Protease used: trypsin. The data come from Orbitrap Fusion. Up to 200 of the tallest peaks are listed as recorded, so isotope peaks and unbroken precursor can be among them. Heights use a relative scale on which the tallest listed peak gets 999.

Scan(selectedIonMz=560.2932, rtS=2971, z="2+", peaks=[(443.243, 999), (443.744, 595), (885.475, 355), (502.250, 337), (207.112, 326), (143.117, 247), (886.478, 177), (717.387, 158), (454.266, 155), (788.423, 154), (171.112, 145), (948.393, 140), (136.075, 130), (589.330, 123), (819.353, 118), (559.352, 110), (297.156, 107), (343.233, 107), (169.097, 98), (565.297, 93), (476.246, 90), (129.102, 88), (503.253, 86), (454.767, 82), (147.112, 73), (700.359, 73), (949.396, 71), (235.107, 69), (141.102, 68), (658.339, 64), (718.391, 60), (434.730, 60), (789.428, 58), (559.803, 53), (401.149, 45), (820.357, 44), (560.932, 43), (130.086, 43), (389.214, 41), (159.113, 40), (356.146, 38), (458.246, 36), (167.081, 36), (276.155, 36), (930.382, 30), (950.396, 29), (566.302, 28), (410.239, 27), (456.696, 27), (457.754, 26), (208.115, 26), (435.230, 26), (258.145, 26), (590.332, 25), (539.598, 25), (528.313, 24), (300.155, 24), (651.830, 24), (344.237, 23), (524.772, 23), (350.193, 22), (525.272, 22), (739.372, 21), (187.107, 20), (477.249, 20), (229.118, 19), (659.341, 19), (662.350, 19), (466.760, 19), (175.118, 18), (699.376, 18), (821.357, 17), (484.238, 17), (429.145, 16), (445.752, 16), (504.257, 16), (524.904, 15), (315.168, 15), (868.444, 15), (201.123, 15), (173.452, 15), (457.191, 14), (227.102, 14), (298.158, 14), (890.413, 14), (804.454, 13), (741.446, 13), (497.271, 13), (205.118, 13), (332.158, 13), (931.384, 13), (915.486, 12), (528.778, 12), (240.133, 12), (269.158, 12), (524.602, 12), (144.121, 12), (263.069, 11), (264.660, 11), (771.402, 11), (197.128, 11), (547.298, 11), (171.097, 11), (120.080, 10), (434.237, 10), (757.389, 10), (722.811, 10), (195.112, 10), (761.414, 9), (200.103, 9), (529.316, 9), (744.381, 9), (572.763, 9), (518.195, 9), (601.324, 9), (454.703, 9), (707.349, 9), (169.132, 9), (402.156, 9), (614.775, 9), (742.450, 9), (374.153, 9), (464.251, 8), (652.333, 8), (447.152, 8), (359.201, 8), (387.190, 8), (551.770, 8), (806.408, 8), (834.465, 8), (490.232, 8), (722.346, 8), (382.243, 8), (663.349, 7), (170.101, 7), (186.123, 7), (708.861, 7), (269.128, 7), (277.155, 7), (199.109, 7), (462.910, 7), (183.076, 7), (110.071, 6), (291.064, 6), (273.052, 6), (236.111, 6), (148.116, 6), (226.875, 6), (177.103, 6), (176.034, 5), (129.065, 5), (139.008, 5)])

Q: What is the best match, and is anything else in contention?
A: AYPAQLSGGQK, probability 99%

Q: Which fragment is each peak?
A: 147.11 = y1; 389.21 = y4; 476.25 = y5; 589.33 = y6; 717.39 = y7; 359.20 = y7^2; 788.42 = y8; 885.48 = y9; 443.24 = y9^2; 524.77 = y10^2; 235.11 = b2; 332.16 = b3; 129.10 = y1-H2O; 130.09 = y1-NH3; 258.15 = y2-NH3; 315.17 = y3-NH3; 699.38 = y7-H2O; 700.36 = y7-NH3; 350.19 = y7-H2O^2; 771.40 = y8-NH3; 868.44 = y9-NH3; 434.24 = y9-H2O^2; 434.73 = y9-NH3^2; 207.11 = a2; 141.10 = internal PA-CO; 169.10 = internal PA; 200.10 = internal AQ; 201.12 = internal LS; 297.16 = internal PAQ; 410.24 = internal PAQL; 497.27 = internal PAQLS; 136.08 = immonium Y; 148.12 = y1 iso1; 170.10 = internal PA iso1; 208.12 = a2 iso1; 236.11 = b2 iso1; 298.16 = internal PAQ iso1; 435.23 = y9-NH3^2 iso1; 443.74 = y9^2 iso1; 477.25 = y5 iso1; 525.27 = y10^2 iso1; 590.33 = y6 iso1; 718.39 = y7 iso1; 789.43 = y8 iso1; 886.48 = y9 iso1

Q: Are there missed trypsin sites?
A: The peptide contains none.

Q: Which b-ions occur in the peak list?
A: b2 and b3.

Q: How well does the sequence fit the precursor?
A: Referenced to the computed m/z of 560.2933, the error is -0.2 ppm.